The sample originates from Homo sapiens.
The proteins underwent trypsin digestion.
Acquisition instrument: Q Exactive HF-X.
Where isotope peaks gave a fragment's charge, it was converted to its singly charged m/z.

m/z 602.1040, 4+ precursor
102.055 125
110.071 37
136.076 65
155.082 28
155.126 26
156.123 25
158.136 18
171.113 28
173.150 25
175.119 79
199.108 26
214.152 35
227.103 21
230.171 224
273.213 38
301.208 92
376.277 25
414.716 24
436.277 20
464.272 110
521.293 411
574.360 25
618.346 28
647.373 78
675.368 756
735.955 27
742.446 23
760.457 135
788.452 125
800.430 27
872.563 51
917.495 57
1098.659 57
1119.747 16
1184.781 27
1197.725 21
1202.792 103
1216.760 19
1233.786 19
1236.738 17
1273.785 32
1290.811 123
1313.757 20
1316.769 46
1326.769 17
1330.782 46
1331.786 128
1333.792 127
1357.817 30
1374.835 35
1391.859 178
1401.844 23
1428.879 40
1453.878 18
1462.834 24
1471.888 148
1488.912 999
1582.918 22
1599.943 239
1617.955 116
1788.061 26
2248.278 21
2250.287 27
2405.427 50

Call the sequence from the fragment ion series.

The neutral mass is 2404.387 Da for the 4+ precursor at m/z 602.1040.

y series, C-terminal end first, starting from the mass of water plus a proton (19.018):
y1 175.119: +156.101 = R
y? 1119.747: +944.628 = an unread stretch
y? 1233.786: +114.039 = N
y? 1290.811: +57.025 = G
y? 1391.859: +101.048 = T
y? 1488.912: +97.053 = P
y? 1617.955: +129.043 = E
y? 1788.061: +170.106 = tentatively A + V, or G + L/I, order unknown
The last y ion falls 617.33 short of MH+, which corresponds to an unread stretch

Series: b; read from: N-terminus; start: a proton (1.007):
b1 301.208: +300.201 = A with the terminal +229.16
b2 464.272: +163.064 = Y
b3 521.293: +57.021 = G
b4 618.346: +97.053 = P
b5 675.368: +57.022 = G
b6 788.452: +113.084 = L/I
b7 917.495: +129.043 = E

That gives (+229.16)-AYGPGLEPTGN[944.628]R; these steps do not settle the rest. Read L as L or I.

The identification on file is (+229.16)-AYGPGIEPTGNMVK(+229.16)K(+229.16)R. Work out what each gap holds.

- MVK(+229.16)K(+229.16): calculated 944.625, observed 944.628
The peptide's calculated mass is 2404.387 Da.

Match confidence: 99%
Peak annotations:
102.055	immonium E
136.076	immonium Y
155.082	int GP
171.113	int GI
175.119	y1+
199.108	int PT
227.103	int EP
230.171	cleaved tag
273.213	a1+
301.208	b1+
436.277	a2+
464.272	b2+
521.293	b3+
618.346	b4+
647.373	a5+
675.368	b5+
735.955	y9-H2O++
760.457	a6+
788.452	b6+
917.495	b7+
1119.747	y5+
1216.760	y6-NH3+
1233.786	y6+
1273.785	y7-NH3+
1290.811	y7+
1374.835	y8-NH3+
1391.859	y8+
1471.888	y9-NH3+
1488.912	y9+
1599.943	y10-H2O+
1617.955	y10+
1788.061	y12+